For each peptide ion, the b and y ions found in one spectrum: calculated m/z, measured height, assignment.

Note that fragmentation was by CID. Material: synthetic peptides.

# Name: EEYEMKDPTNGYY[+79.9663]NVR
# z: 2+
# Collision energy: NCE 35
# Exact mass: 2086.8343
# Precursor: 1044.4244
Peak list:
388.230, 4 <y3>
422.156, 2 <b3>
533.721, 16 <y8++>
551.198, 2 <b4>
562.234, 1 <b9++>
582.248, 4 <y9++>
631.260, 10 <y4>
647.766, 2 <b11++>
682.239, 5 <b5>
703.809, 7 <y11++>
769.329, 31 <y12++>
794.323, 6 <y5>
810.334, 3 <b6>
833.850, 6 <y13++>
851.345, 55 <y6>
907.834, 84 <b14++>
915.382, 27 <y14++>
925.361, 45 <b7>
965.388, 11 <y7>
979.903, 3 <y15++>
1022.414, 6 <b8>
1066.435, 12 <y8>
1123.461, 3 <b9>
1163.488, 100 <y9>
1237.504, 9 <b10>
1278.515, 37 <y10>
1406.610, 9 <y11>
1457.589, 2 <b12>
1537.651, 2 <y12>

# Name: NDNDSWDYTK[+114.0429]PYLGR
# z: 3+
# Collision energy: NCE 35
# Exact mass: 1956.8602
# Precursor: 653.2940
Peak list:
230.077, 4 <b2>
232.140, 2 <y2>
303.174, 11 <y5++>
344.120, 5 <b3>
345.224, 4 <y3>
424.243, 13 <y6++>
459.147, 5 <b4>
474.767, 12 <y7++>
508.288, 6 <y4>
546.179, 4 <b5>
556.298, 19 <y8++>
605.341, 100 <y5>
613.812, 9 <y9++>
677.271, 10 <b10++>
706.852, 11 <y10++>
725.797, 2 <b11++>
732.258, 3 <b6>
750.367, 12 <y11++>
807.329, 2 <b12++>
807.881, 13 <y12++>
847.285, 10 <b7>
863.871, 2 <b13++>
864.902, 27 <y13++>
892.382, 1 <b14++>
922.416, 11 <y14++>
948.526, 5 <y7>
1010.349, 4 <b8>
1111.396, 3 <b9>
1353.534, 2 <b10>

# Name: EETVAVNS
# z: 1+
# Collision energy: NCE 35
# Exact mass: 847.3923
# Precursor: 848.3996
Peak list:
259.092, 3 <b2>
360.140, 3 <b3>
390.198, 7 <y4>
459.209, 4 <b4>
489.267, 6 <y5>
530.246, 31 <b5>
590.314, 10 <y6>
629.314, 100 <b6>
743.357, 31 <b7>

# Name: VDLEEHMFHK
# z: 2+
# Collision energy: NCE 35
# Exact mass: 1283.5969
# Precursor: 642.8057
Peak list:
215.103, 4 <b2>
284.172, 5 <y2>
328.187, 4 <b3>
350.173, 1 <y5++>
414.695, 4 <y6++>
431.240, 12 <y3>
457.229, 5 <b4>
479.216, 4 <y7++>
535.758, 100 <y8++>
562.281, 17 <y4>
569.753, 21 <b9++>
586.272, 10 <b5>
593.271, 22 <y9++>
699.340, 22 <y5>
723.331, 12 <b6>
828.382, 22 <y6>
854.371, 14 <b7>
957.425, 13 <y7>
1001.440, 15 <b8>
1070.509, 7 <y8>
1138.499, 22 <b9>

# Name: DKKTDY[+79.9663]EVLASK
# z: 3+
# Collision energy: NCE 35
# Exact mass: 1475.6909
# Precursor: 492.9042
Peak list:
147.113, 4 <y1>
209.637, 7 <y4++>
234.145, 20 <y2>
237.140, 2 <b4++>
244.129, 4 <b2>
259.171, 5 <y5++>
294.653, 24 <b5++>
305.182, 46 <y3>
323.692, 2 <y6++>
372.224, 5 <b3>
416.168, 16 <b6++>
418.266, 100 <y4>
445.207, 4 <y7++>
473.272, 7 <b4>
480.689, 100 <b7++>
502.720, 6 <y8++>
517.334, 47 <y5>
530.223, 38 <b8++>
553.244, 14 <y9++>
586.765, 28 <b9++>
588.299, 8 <b5>
617.292, 36 <y10++>
622.284, 21 <b10++>
646.377, 28 <y6>
665.800, 11 <b11++>
681.339, 6 <y11++>
831.328, 4 <b6>
889.407, 16 <y7>
960.371, 12 <b7>
1059.439, 6 <b8>
1105.481, 1 <y9>
1172.523, 1 <b9>

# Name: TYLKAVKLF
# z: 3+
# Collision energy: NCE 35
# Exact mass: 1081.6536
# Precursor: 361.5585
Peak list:
166.086, 3 <y1>
253.652, 2 <b4++>
265.118, 17 <b2>
279.170, 1 <y2>
289.171, 5 <b5++>
338.705, 1 <b6++>
353.237, 5 <y6++>
378.202, 2 <b3>
407.265, 4 <y3>
409.779, 100 <y7++>
459.295, 3 <b8++>
491.310, 57 <y8++>
506.334, 4 <y4>
577.371, 9 <y5>

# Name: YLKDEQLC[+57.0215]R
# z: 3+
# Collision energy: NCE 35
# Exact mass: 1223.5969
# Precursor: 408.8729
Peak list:
175.119, 3 <y1>
224.620, 3 <y3++>
260.642, 1 <b4++>
277.155, 17 <b2>
325.163, 2 <b5++>
335.150, 24 <y2>
389.193, 12 <b6++>
445.735, 3 <b7++>
448.234, 31 <y3>
474.732, 100 <y7++>
520.277, 2 <b4>
531.274, 37 <y8++>
576.292, 2 <y4>
649.319, 4 <b5>
777.378, 5 <b6>

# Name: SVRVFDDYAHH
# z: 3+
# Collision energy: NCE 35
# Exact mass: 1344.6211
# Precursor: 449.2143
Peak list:
147.071, 2 <y2++>
156.077, 22 <y1>
182.590, 3 <y3++>
187.108, 8 <b2>
264.122, 47 <y4++>
293.136, 11 <y2>
295.176, 6 <b5++>
321.635, 36 <y5++>
343.209, 9 <b3>
352.690, 17 <b6++>
364.173, 79 <y3>
379.149, 32 <y6++>
410.203, 47 <b7++>
442.277, 15 <b4>
491.735, 12 <b8++>
502.217, 3 <y8++>
527.236, 40 <y4>
580.268, 100 <y9++>
589.346, 23 <b5>
595.783, 11 <b10++>
629.802, 8 <y10++>
642.263, 31 <y5>
704.373, 40 <b6>
757.290, 22 <y6>
819.400, 49 <b7>
982.463, 3 <b8>
1053.500, 4 <b9>

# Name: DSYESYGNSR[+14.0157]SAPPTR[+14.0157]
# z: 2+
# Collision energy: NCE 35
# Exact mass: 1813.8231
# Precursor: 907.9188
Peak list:
450.257, 1 <y8++>
484.288, 11 <y4>
535.789, 1 <y10++>
555.325, 5 <y5>
642.357, 8 <y6>
660.836, 14 <y12++>
666.279, 1 <b12++>
725.358, 1 <y13++>
806.889, 2 <y14++>
850.405, 100 <y15++>
899.506, 32 <y8>
1173.481, 2 <b10>
1260.513, 1 <b11>
1331.550, 14 <b12>
1626.703, 4 <b15>

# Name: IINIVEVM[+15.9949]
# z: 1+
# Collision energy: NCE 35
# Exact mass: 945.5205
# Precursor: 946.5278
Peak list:
341.218, 7 <b3>
394.164, 2 <y3>
454.302, 9 <b4>
493.233, 8 <y4>
553.371, 21 <b5>
606.317, 3 <y5>
682.413, 48 <b6>
720.360, 6 <y6>
781.482, 100 <b7>

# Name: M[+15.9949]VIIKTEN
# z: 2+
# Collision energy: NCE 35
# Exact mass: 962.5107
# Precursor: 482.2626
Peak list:
247.111, 33 <b2>
262.103, 6 <y2>
359.211, 3 <y6++>
360.195, 65 <b3>
363.151, 4 <y3>
416.236, 8 <b7++>
473.279, 61 <b4>
491.246, 27 <y4>
601.374, 3 <b5>
604.330, 78 <y5>
702.422, 5 <b6>
717.414, 100 <y6>
816.483, 4 <y7>
831.464, 18 <b7>

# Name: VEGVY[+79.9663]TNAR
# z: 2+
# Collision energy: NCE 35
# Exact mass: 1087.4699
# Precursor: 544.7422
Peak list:
175.119, 1 <y1>
229.118, 28 <b2>
246.156, 1 <y2>
286.140, 11 <b3>
360.199, 3 <y3>
385.208, 13 <b4>
402.176, 3 <y6++>
430.687, 64 <y7++>
461.247, 11 <y4>
495.208, 17 <y8++>
628.238, 4 <b5>
704.276, 72 <y5>
803.345, 7 <y6>
843.328, 1 <b7>
860.366, 100 <y7>
914.366, 1 <b8>
989.409, 1 <y8>

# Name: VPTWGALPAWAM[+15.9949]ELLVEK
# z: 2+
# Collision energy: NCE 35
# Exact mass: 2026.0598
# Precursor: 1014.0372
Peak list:
375.224, 2 <y3>
484.255, 2 <b4>
488.308, 2 <y4>
541.277, 3 <b5>
601.392, 2 <y5>
612.314, 6 <b6>
651.842, 1 <y11++>
708.384, 7 <y12++>
725.398, 35 <b7>
865.453, 5 <y15++>
877.470, 3 <y7>
893.488, 3 <b9>
948.507, 5 <y8>
964.503, 11 <y17++>
1079.567, 3 <b10>
1134.586, 5 <y9>
1150.604, 2 <b11>
1205.623, 2 <y10>
1302.676, 100 <y11>
1415.760, 12 <y12>
1426.682, 1 <b13>
1486.797, 3 <y13>
1539.766, 2 <b14>
1543.819, 10 <y14>
1652.850, 2 <b15>
1729.898, 1 <y15>
1751.919, 2 <b16>